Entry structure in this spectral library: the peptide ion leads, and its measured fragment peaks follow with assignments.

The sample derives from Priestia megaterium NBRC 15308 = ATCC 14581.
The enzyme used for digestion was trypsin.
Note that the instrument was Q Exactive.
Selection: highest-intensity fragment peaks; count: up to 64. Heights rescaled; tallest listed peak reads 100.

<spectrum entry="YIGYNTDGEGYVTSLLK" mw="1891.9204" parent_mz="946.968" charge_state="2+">
<ions>
  <p moz="130.0863" abundance="8.1" ion="y1-17"/>
  <p moz="136.0757" abundance="100.0" ion="imm(Y)"/>
  <p moz="147.1118" abundance="4.7" ion="y1"/>
  <p moz="151.8916" abundance="2.2"/>
  <p moz="159.0912" abundance="6.7"/>
  <p moz="173.1284" abundance="6.1" ion="int VT-28"/>
  <p moz="175.1191" abundance="2.6"/>
  <p moz="193.0974" abundance="22.0" ion="int GY-28"/>
  <p moz="201.1226" abundance="5.0" ion="int VT"/>
  <p moz="204.1381" abundance="3.4"/>
  <p moz="212.1039" abundance="2.3"/>
  <p moz="216.0977" abundance="6.9" ion="int NT"/>
  <p moz="221.0921" abundance="10.2" ion="int GY"/>
  <p moz="230.7825" abundance="2.6"/>
  <p moz="233.0917" abundance="6.9"/>
  <p moz="242.1866" abundance="2.8" ion="y2-18"/>
  <p moz="244.0921" abundance="2.5" ion="int GEG"/>
  <p moz="249.1593" abundance="73.3" ion="a2"/>
  <p moz="260.1960" abundance="6.8" ion="y2"/>
  <p moz="277.1541" abundance="29.1" ion="b2"/>
  <p moz="278.1123" abundance="4.5" ion="int YN"/>
  <p moz="284.1601" abundance="7.2"/>
  <p moz="289.1572" abundance="3.8"/>
  <p moz="290.1120" abundance="7.9"/>
  <p moz="334.1763" abundance="18.6" ion="b3"/>
  <p moz="335.1342" abundance="7.4" ion="int GYN"/>
  <p moz="346.1765" abundance="2.5"/>
  <p moz="367.2028" abundance="3.0"/>
  <p moz="373.2797" abundance="2.6" ion="y3"/>
  <p moz="403.1989" abundance="5.1"/>
  <p moz="415.2534" abundance="2.4" ion="int TSLL"/>
  <p moz="418.1748" abundance="2.3"/>
  <p moz="460.3117" abundance="11.6" ion="y4"/>
  <p moz="514.3263" abundance="2.3"/>
  <p moz="519.1617" abundance="2.3"/>
  <p moz="561.3582" abundance="15.5" ion="y5"/>
  <p moz="660.4268" abundance="7.8" ion="y6"/>
  <p moz="702.2415" abundance="2.9"/>
  <p moz="804.3965" abundance="5.1"/>
  <p moz="823.5010" abundance="3.2"/>
  <p moz="880.5201" abundance="13.9" ion="y8"/>
  <p moz="1066.5667" abundance="11.5" ion="y10"/>
  <p moz="1152.5287" abundance="8.0"/>
  <p moz="1181.6038" abundance="4.7" ion="y11"/>
  <p moz="1281.5750" abundance="2.8"/>
  <p moz="1282.6267" abundance="3.6"/>
  <p moz="1428.6469" abundance="7.5"/>
  <p moz="1617.7520" abundance="3.5"/>
</ions>
</spectrum>
Posterior probability: 0.99

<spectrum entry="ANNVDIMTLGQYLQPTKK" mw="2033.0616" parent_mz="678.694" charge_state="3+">
<ions>
  <p moz="141.0658" abundance="17.8"/>
  <p moz="147.1127" abundance="10.2" ion="y1"/>
  <p moz="152.0340" abundance="8.4"/>
  <p moz="160.0788" abundance="5.3"/>
  <p moz="168.0770" abundance="4.3" ion="b2-18"/>
  <p moz="169.0607" abundance="34.1" ion="b2-17"/>
  <p moz="169.0971" abundance="7.4"/>
  <p moz="169.1333" abundance="4.4"/>
  <p moz="171.1128" abundance="4.7" ion="int LG"/>
  <p moz="186.0873" abundance="60.5" ion="b2"/>
  <p moz="186.1232" abundance="18.7" ion="int NV-28"/>
  <p moz="187.1436" abundance="11.2" ion="int TL-28"/>
  <p moz="197.0909" abundance="4.4"/>
  <p moz="199.1080" abundance="6.9" ion="int PT"/>
  <p moz="201.1233" abundance="29.2" ion="int DI-28"/>
  <p moz="212.0664" abundance="5.9"/>
  <p moz="212.1389" abundance="4.1" ion="int TK-18"/>
  <p moz="214.1185" abundance="13.4" ion="int NV"/>
  <p moz="215.0849" abundance="13.1" ion="int MT-18"/>
  <p moz="215.1393" abundance="5.7" ion="int TL"/>
  <p moz="217.1370" abundance="5.0" ion="int IM-28"/>
  <p moz="229.0934" abundance="6.5" ion="int NN"/>
  <p moz="229.1181" abundance="20.1" ion="int DI"/>
  <p moz="230.1497" abundance="15.0" ion="int TK"/>
  <p moz="233.0949" abundance="7.9" ion="int MT"/>
  <p moz="240.1339" abundance="5.5"/>
  <p moz="245.1310" abundance="3.9" ion="int IM"/>
  <p moz="275.2075" abundance="12.9" ion="y2"/>
  <p moz="283.1034" abundance="15.2" ion="b3-17"/>
  <p moz="299.1700" abundance="6.6" ion="int LGQ"/>
  <p moz="300.1299" abundance="19.3" ion="b3"/>
  <p moz="311.1357" abundance="5.5"/>
  <p moz="327.2024" abundance="38.5" ion="int PTK"/>
  <p moz="328.1686" abundance="10.0" ion="int IMT-18"/>
  <p moz="329.1440" abundance="14.8" ion="int NVD"/>
  <p moz="337.1498" abundance="38.5"/>
  <p moz="346.1788" abundance="5.3" ion="int IMT"/>
  <p moz="349.1512" abundance="8.9" ion="int GQY"/>
  <p moz="354.1753" abundance="6.3"/>
  <p moz="360.1560" abundance="4.7" ion="int DIM"/>
  <p moz="371.2039" abundance="5.1"/>
  <p moz="376.2547" abundance="5.1" ion="y3"/>
  <p moz="386.2389" abundance="4.4"/>
  <p moz="405.2137" abundance="6.2" ion="int QYL"/>
  <p moz="434.1670" abundance="4.9"/>
  <p moz="443.1946" abundance="15.7"/>
  <p moz="452.1770" abundance="4.2"/>
  <p moz="455.2996" abundance="18.4" ion="y4-18"/>
  <p moz="461.2053" abundance="6.0" ion="int DIMT"/>
  <p moz="462.2340" abundance="5.2" ion="int LGQY"/>
  <p moz="473.3083" abundance="100.0" ion="y4"/>
  <p moz="480.1724" abundance="9.4"/>
  <p moz="545.2722" abundance="3.9"/>
  <p moz="556.2806" abundance="6.9"/>
  <p moz="583.3560" abundance="9.9" ion="y5-18"/>
  <p moz="584.3434" abundance="25.7" ion="y5-17"/>
  <p moz="714.4532" abundance="17.8" ion="y6"/>
  <p moz="877.5128" abundance="25.5" ion="y7"/>
  <p moz="988.5498" abundance="6.8" ion="y8-17"/>
  <p moz="1045.5706" abundance="6.2" ion="y9-17"/>
  <p moz="1062.5941" abundance="66.8" ion="y9"/>
  <p moz="1175.6786" abundance="21.6" ion="y10"/>
  <p moz="1276.7278" abundance="25.0" ion="y11"/>
  <p moz="1407.7744" abundance="10.2" ion="y12"/>
</ions>
</spectrum>
Posterior probability: 0.99

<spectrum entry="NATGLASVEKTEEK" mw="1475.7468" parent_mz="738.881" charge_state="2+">
<ions>
  <p moz="113.0708" abundance="15.0"/>
  <p moz="129.1022" abundance="74.2" ion="y1-18"/>
  <p moz="130.0860" abundance="25.6" ion="y1-17"/>
  <p moz="141.0656" abundance="40.9" ion="int TG-18"/>
  <p moz="143.1180" abundance="28.0" ion="int GL-28"/>
  <p moz="147.1124" abundance="24.0" ion="y1"/>
  <p moz="157.0603" abundance="38.9"/>
  <p moz="158.0921" abundance="67.7" ion="a2"/>
  <p moz="159.0763" abundance="19.7" ion="int TG"/>
  <p moz="169.0607" abundance="35.0" ion="b2-17"/>
  <p moz="171.1124" abundance="11.8" ion="int GL"/>
  <p moz="173.0918" abundance="11.1" ion="int AT"/>
  <p moz="183.0764" abundance="20.2"/>
  <p moz="186.0870" abundance="87.0" ion="b2"/>
  <p moz="208.0715" abundance="19.4"/>
  <p moz="212.1024" abundance="19.0"/>
  <p moz="222.1231" abundance="11.5"/>
  <p moz="225.0984" abundance="10.8"/>
  <p moz="226.1549" abundance="16.9"/>
  <p moz="228.0975" abundance="94.5"/>
  <p moz="231.0969" abundance="10.5" ion="int TE"/>
  <p moz="240.0970" abundance="16.8"/>
  <p moz="240.1340" abundance="73.2"/>
  <p moz="244.1654" abundance="19.8"/>
  <p moz="246.1077" abundance="36.0"/>
  <p moz="254.1493" abundance="32.5" ion="int TGL-18"/>
  <p moz="258.1447" abundance="55.0" ion="y2-18"/>
  <p moz="269.1236" abundance="26.5" ion="b3-18"/>
  <p moz="270.1065" abundance="20.3" ion="b3-17"/>
  <p moz="272.1603" abundance="31.0" ion="int TGL"/>
  <p moz="309.1188" abundance="36.6"/>
  <p moz="311.1688" abundance="10.5"/>
  <p moz="315.2025" abundance="12.1"/>
  <p moz="325.1864" abundance="10.3"/>
  <p moz="326.1447" abundance="40.2" ion="b4-18"/>
  <p moz="327.1304" abundance="17.0" ion="b4-17"/>
  <p moz="344.1601" abundance="14.5" ion="b4"/>
  <p moz="369.1727" abundance="12.1"/>
  <p moz="387.1870" abundance="43.0" ion="y3-18"/>
  <p moz="394.2066" abundance="20.4"/>
  <p moz="412.2164" abundance="26.1"/>
  <p moz="440.2127" abundance="11.3" ion="b5-17"/>
  <p moz="457.2396" abundance="11.1" ion="b5"/>
  <p moz="465.2457" abundance="15.9"/>
  <p moz="470.2262" abundance="14.3"/>
  <p moz="483.2549" abundance="12.6"/>
  <p moz="488.2343" abundance="20.1" ion="y4-18"/>
  <p moz="493.2384" abundance="11.8"/>
  <p moz="506.2433" abundance="42.0" ion="y4"/>
  <p moz="510.7641" abundance="11.7" ion="y9^2"/>
  <p moz="511.2499" abundance="17.6" ion="b6-17"/>
  <p moz="616.3257" abundance="18.8" ion="y5-18"/>
  <p moz="634.3410" abundance="40.3" ion="y5"/>
  <p moz="727.4127" abundance="13.6"/>
  <p moz="745.3709" abundance="28.7" ion="y6-18"/>
  <p moz="763.3834" abundance="28.3" ion="y6"/>
  <p moz="862.4529" abundance="23.2" ion="y7"/>
  <p moz="949.4832" abundance="100.0" ion="y8"/>
  <p moz="1002.5041" abundance="11.3" ion="y9-18"/>
  <p moz="1020.5162" abundance="75.1" ion="y9"/>
  <p moz="1030.5265" abundance="10.5"/>
  <p moz="1131.5918" abundance="10.5"/>
  <p moz="1190.6179" abundance="35.9" ion="y11"/>
  <p moz="1291.6724" abundance="23.7" ion="y12"/>
</ions>
</spectrum>
Posterior probability: 0.99

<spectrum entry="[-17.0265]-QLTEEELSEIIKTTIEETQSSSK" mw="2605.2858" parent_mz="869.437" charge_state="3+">
<ions>
  <p moz="197.1269" abundance="31.6" ion="a2"/>
  <p moz="213.0865" abundance="57.6" ion="int TE-18"/>
  <p moz="214.4058" abundance="17.3"/>
  <p moz="215.1391" abundance="20.7" ion="int LT"/>
  <p moz="217.0831" abundance="47.3" ion="int SE"/>
  <p moz="223.6665" abundance="16.3"/>
  <p moz="225.1231" abundance="53.0" ion="b2"/>
  <p moz="231.0971" abundance="100.0" ion="int TE"/>
  <p moz="241.0817" abundance="58.5" ion="int EE-18"/>
  <p moz="259.0926" abundance="90.4" ion="int EE"/>
  <p moz="280.1642" abundance="21.3"/>
  <p moz="308.1586" abundance="46.6" ion="b3-18"/>
  <p moz="312.1571" abundance="27.8" ion="int ELS-18"/>
  <p moz="326.1700" abundance="54.2" ion="b3"/>
  <p moz="330.1654" abundance="74.5" ion="int ELS"/>
  <p moz="342.1299" abundance="43.1" ion="int TEE-18"/>
  <p moz="360.1394" abundance="26.1" ion="int TEE"/>
  <p moz="372.1774" abundance="40.0" ion="int EEL"/>
  <p moz="389.9593" abundance="22.5"/>
  <p moz="408.2095" abundance="58.8" ion="y4"/>
  <p moz="437.2032" abundance="97.7" ion="b4-18"/>
  <p moz="443.2525" abundance="30.2" ion="int LSEI"/>
  <p moz="489.1814" abundance="21.7" ion="int TEEE"/>
  <p moz="534.2665" abundance="37.7"/>
  <p moz="536.2651" abundance="17.6" ion="y5"/>
  <p moz="584.2604" abundance="45.3" ion="b5"/>
  <p moz="637.3152" abundance="75.6" ion="y6"/>
  <p moz="713.2963" abundance="28.6" ion="b6"/>
  <p moz="766.3591" abundance="58.2" ion="y7"/>
  <p moz="826.3767" abundance="35.0" ion="b7"/>
  <p moz="895.3992" abundance="98.0" ion="y8"/>
  <p moz="1008.4837" abundance="37.5" ion="y9"/>
  <p moz="1109.5356" abundance="41.5" ion="y10"/>
  <p moz="1176.9293" abundance="23.6"/>
  <p moz="1192.5800" abundance="35.5" ion="y11-18"/>
  <p moz="1210.5779" abundance="45.9" ion="y11"/>
  <p moz="1211.5663" abundance="22.0"/>
  <p moz="2510.9331" abundance="21.1"/>
</ions>
</spectrum>
Posterior probability: 0.99

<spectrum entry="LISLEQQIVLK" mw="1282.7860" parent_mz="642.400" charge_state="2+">
<ions>
  <p moz="91.0547" abundance="9.0"/>
  <p moz="101.0711" abundance="6.0" ion="imm(Q)"/>
  <p moz="102.0552" abundance="3.3" ion="imm(E)"/>
  <p moz="104.0524" abundance="3.3"/>
  <p moz="116.0707" abundance="6.4"/>
  <p moz="120.0809" abundance="21.8"/>
  <p moz="127.0502" abundance="3.6"/>
  <p moz="129.1025" abundance="29.0" ion="y1-18"/>
  <p moz="130.0649" abundance="12.8"/>
  <p moz="130.0863" abundance="24.8" ion="y1-17"/>
  <p moz="136.0757" abundance="51.2"/>
  <p moz="141.1022" abundance="5.9"/>
  <p moz="144.6075" abundance="3.2"/>
  <p moz="145.0607" abundance="7.6"/>
  <p moz="147.1125" abundance="30.6" ion="y1"/>
  <p moz="157.1334" abundance="3.7"/>
  <p moz="159.0918" abundance="16.0"/>
  <p moz="161.0920" abundance="10.8"/>
  <p moz="166.0854" abundance="8.5"/>
  <p moz="171.0768" abundance="3.8"/>
  <p moz="173.0556" abundance="8.0"/>
  <p moz="173.1282" abundance="59.2"/>
  <p moz="175.1188" abundance="22.1"/>
  <p moz="183.1132" abundance="6.0"/>
  <p moz="193.0972" abundance="39.0"/>
  <p moz="199.1803" abundance="100.0" ion="a2"/>
  <p moz="200.1409" abundance="4.9"/>
  <p moz="201.1233" abundance="25.6"/>
  <p moz="215.1381" abundance="3.4"/>
  <p moz="218.1494" abundance="7.8"/>
  <p moz="221.0915" abundance="8.0"/>
  <p moz="227.1751" abundance="20.8" ion="b2"/>
  <p moz="233.1281" abundance="33.2"/>
  <p moz="240.0977" abundance="8.0"/>
  <p moz="242.1485" abundance="3.5"/>
  <p moz="245.0156" abundance="4.8"/>
  <p moz="260.1973" abundance="9.1" ion="y2"/>
  <p moz="261.1239" abundance="7.6"/>
  <p moz="289.1845" abundance="5.4"/>
  <p moz="290.1127" abundance="9.2"/>
  <p moz="296.1967" abundance="11.1" ion="b3-18"/>
  <p moz="306.1582" abundance="9.2"/>
  <p moz="308.1231" abundance="4.8"/>
  <p moz="359.2650" abundance="6.6" ion="y3"/>
  <p moz="361.2264" abundance="3.2"/>
  <p moz="368.1547" abundance="9.1"/>
  <p moz="384.4048" abundance="3.4"/>
  <p moz="392.1954" abundance="5.3"/>
  <p moz="419.2423" abundance="6.0"/>
  <p moz="431.1135" abundance="3.2"/>
  <p moz="472.3471" abundance="5.1" ion="y4"/>
  <p moz="473.2640" abundance="3.6"/>
  <p moz="490.2788" abundance="17.6"/>
  <p moz="499.2561" abundance="6.9"/>
  <p moz="501.2421" abundance="3.1"/>
  <p moz="589.3420" abundance="12.5"/>
  <p moz="649.5712" abundance="3.2"/>
  <p moz="704.3725" abundance="3.8"/>
  <p moz="736.3959" abundance="17.8"/>
  <p moz="857.5025" abundance="3.5" ion="y7"/>
  <p moz="908.0473" abundance="3.3"/>
  <p moz="1057.6383" abundance="6.0" ion="y9"/>
  <p moz="1127.7506" abundance="3.3"/>
  <p moz="1326.1740" abundance="3.6"/>
</ions>
</spectrum>
Posterior probability: 0.99

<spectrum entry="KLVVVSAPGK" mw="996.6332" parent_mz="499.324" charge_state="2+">
<ions>
  <p moz="70.0658" abundance="8.1" ion="imm(P)"/>
  <p moz="72.0814" abundance="8.1" ion="imm(V)"/>
  <p moz="74.0607" abundance="2.2"/>
  <p moz="84.0449" abundance="1.1"/>
  <p moz="84.0812" abundance="100.0" ion="imm(K-17)"/>
  <p moz="85.0652" abundance="1.1"/>
  <p moz="86.0969" abundance="9.9" ion="imm(L/I)"/>
  <p moz="101.0713" abundance="1.2"/>
  <p moz="101.1076" abundance="6.0" ion="a1"/>
  <p moz="111.0917" abundance="1.0"/>
  <p moz="120.0810" abundance="1.2"/>
  <p moz="129.1022" abundance="92.7" ion="y1-18"/>
  <p moz="130.0861" abundance="6.4" ion="y1-17"/>
  <p moz="131.0813" abundance="2.2"/>
  <p moz="136.0755" abundance="1.7"/>
  <p moz="147.1126" abundance="9.4" ion="y1"/>
  <p moz="155.0817" abundance="1.9"/>
  <p moz="155.1172" abundance="1.5"/>
  <p moz="159.0764" abundance="1.4"/>
  <p moz="169.0970" abundance="1.4"/>
  <p moz="171.1489" abundance="3.5"/>
  <p moz="173.0922" abundance="1.9"/>
  <p moz="173.1284" abundance="3.0"/>
  <p moz="183.1490" abundance="7.8"/>
  <p moz="185.1649" abundance="3.0"/>
  <p moz="186.1235" abundance="3.3" ion="y2-18"/>
  <p moz="187.1082" abundance="1.1" ion="y2-17"/>
  <p moz="197.1645" abundance="8.5"/>
  <p moz="199.1441" abundance="2.9"/>
  <p moz="200.1394" abundance="2.2"/>
  <p moz="204.1342" abundance="9.7" ion="y2"/>
  <p moz="213.1593" abundance="2.6"/>
  <p moz="214.1907" abundance="1.7" ion="a2"/>
  <p moz="224.1752" abundance="7.0" ion="b2-18"/>
  <p moz="225.1590" abundance="4.8" ion="b2-17"/>
  <p moz="240.1341" abundance="1.6"/>
  <p moz="242.1858" abundance="4.0" ion="b2"/>
  <p moz="283.1756" abundance="5.0" ion="y3-18"/>
  <p moz="301.1866" abundance="51.5" ion="y3"/>
  <p moz="306.2175" abundance="2.7"/>
  <p moz="312.2273" abundance="1.6" ion="int LVV"/>
  <p moz="313.2599" abundance="2.1" ion="a3"/>
  <p moz="323.2433" abundance="6.3" ion="b3-18"/>
  <p moz="324.2238" abundance="1.8" ion="b3-17"/>
  <p moz="339.2029" abundance="3.8"/>
  <p moz="341.2532" abundance="2.5" ion="b3"/>
  <p moz="353.2152" abundance="2.9"/>
  <p moz="357.2125" abundance="1.9" ion="int VVSA"/>
  <p moz="372.2230" abundance="4.4" ion="y4"/>
  <p moz="440.3222" abundance="2.1" ion="b4"/>
  <p moz="452.2876" abundance="1.2"/>
  <p moz="459.2556" abundance="6.2" ion="y5"/>
  <p moz="558.3224" abundance="4.8" ion="y6"/>
  <p moz="657.3915" abundance="4.8" ion="y7"/>
  <p moz="756.4597" abundance="4.7" ion="y8"/>
</ions>
</spectrum>
Posterior probability: 0.99